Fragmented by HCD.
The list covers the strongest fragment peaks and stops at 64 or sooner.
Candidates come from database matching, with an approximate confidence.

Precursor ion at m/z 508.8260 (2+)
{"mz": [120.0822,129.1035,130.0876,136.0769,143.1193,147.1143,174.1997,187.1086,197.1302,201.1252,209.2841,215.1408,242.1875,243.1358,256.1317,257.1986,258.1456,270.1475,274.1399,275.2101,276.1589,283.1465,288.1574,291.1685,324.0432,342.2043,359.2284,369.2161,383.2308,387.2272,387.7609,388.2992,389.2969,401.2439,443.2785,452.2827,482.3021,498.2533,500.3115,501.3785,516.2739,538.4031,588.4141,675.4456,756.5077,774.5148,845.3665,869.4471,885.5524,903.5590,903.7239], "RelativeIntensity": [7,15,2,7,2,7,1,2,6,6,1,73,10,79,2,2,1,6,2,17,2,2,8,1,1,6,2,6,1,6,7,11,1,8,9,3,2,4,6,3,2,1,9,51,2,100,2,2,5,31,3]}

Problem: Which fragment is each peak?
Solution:
147.11  y1
275.21  y2
388.30  y3
501.38  y4
588.41  y5
675.45  y6
774.51  y7
387.76  y7++
903.56  y8
452.28  y8++
243.14  b2
342.20  b3
516.27  b5
129.10  y1-H2O
130.09  y1-NH3
257.20  y2-H2O
756.51  y7-H2O
885.55  y8-H2O
443.28  y8-H2O++
215.14  a2
500.31  precursor-NH3++
187.11  int(VS)
201.13  int(SI)
242.19  int(IK)
256.13  int(VSS-H2O)
270.15  int(SSI-H2O)
274.14  int(VSS)
288.16  int(SSI)
387.23  int(VSSI)
401.24  int(SSII)

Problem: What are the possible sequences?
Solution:
- LEVSSIIKK	0.99

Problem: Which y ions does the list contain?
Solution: y1, y2, y3, y4, y5, y6, y7 and y8.

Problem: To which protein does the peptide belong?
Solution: ADP-ribosylation factor GTPase-activating protein 3 (ARFGAP3, Q9NP61), residues 208 to 216.

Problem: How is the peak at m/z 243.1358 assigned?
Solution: The peak at m/z 243.1358 is the ion b2, which here means the first 2 residues (LE), charge 1+.

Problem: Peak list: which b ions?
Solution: b2, b3 and b5.